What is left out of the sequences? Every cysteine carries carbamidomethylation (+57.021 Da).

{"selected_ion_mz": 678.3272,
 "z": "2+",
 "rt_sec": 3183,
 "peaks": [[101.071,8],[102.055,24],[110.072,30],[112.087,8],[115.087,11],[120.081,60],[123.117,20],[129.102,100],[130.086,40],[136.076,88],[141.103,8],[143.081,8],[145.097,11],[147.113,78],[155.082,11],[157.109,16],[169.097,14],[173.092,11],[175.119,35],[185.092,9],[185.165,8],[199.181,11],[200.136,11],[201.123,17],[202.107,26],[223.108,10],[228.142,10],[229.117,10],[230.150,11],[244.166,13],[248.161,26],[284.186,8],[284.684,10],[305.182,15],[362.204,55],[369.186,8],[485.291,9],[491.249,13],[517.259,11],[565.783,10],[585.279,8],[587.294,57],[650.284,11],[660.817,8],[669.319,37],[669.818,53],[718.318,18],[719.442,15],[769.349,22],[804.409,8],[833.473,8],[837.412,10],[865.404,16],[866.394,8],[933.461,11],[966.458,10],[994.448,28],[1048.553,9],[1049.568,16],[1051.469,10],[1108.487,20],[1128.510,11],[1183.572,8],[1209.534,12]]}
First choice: RAPFDMFEGGTK
ID confidence: 99%
Chemical formula: C60H90N16O18S | Precursor error: +4.3 ppm | Matched intensity: 58% | Taxon: Ectocarpus siliculosus | Neutral mass: 1354.640 Da | Order not shown by the fragments: R1-A2, P3-D5, M6-F7
Interpreted peaks: 102.055 is imm E, 112.087 is imm R-NH3, 120.081 is imm F, 129.102 is y1-H2O+, 130.086 is y1-NH3+, 141.103 is internal-AP-CO, 147.113 is y1+, 169.097 is internal-AP, 228.142 is b2+, 230.150 is y2-H2O+, 248.161 is y2+, 305.182 is y3+, 362.204 is y4+, 491.249 is y5+, 587.294 is b5+, 669.319 is parent-H2O++, 669.818 is parent-NH3++, 769.349 is y7+, 837.412 is a7+, 865.404 is b7+, 966.458 is a8+, 994.448 is b8+, 1051.469 is b9+, 1108.487 is b10+, 1128.510 is y10+, 1209.534 is b11+

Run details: The origin of the sample is Ectocarpus siliculosus. Experimental condition: strain: Ec32; material: histones from isolated nuclei; extract: acid-extracted histones, SDS-PAGE gel band, protease digest. Digestion of the proteins employed trypsin. Fragmentation: HCD; instrument: Q Exactive HF-X.